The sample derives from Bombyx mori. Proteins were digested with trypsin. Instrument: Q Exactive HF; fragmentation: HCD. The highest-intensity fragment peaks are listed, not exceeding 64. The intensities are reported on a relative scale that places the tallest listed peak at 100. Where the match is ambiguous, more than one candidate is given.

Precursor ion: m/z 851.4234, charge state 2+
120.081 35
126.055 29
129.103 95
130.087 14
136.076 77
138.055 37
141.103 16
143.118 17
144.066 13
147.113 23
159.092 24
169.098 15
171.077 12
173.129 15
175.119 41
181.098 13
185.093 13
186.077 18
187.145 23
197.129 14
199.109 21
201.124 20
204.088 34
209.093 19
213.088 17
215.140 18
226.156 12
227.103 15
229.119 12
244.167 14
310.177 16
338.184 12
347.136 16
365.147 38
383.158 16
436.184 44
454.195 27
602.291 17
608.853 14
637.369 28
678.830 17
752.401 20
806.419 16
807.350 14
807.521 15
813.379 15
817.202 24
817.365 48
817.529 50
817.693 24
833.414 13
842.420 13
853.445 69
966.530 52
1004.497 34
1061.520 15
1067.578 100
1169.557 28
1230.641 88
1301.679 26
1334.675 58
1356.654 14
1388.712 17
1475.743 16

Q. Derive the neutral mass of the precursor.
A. Subtract 1.00728 from the m/z and multiply the result by 2: 1700.832 Da.

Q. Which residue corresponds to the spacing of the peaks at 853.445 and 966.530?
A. The separation is 113.085, consistent with leucine or isoleucine (L/I) at residue mass 113.084.

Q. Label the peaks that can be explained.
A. y9 = 1067.578 | y10 = 1230.641 | immonium Y = 136.076 | y7 = 853.445 | y8 = 966.530 | y1 = 175.119 | y5 = 637.369 | b5-H2O = 454.195 | y11 = 1301.679 | a2 = 199.109 | y6 = 752.401 | b2-H2O = 209.093 | y12 = 1388.712 | y13 = 1475.743 | b4-H2O = 383.158 | b2 = 227.103 | p-H2O^2 = 842.420 | y2 = 338.184

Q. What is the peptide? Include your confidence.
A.
1. EPSSAYTITDTVVYR [0.99]

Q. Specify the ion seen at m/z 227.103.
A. m/z 227.103 is assigned as b2, that is, the first 2 residues (EP), charge 1+.

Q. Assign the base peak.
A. m/z 1067.578: y9, the last 9 residues (TITDTVVYR), charge 1+.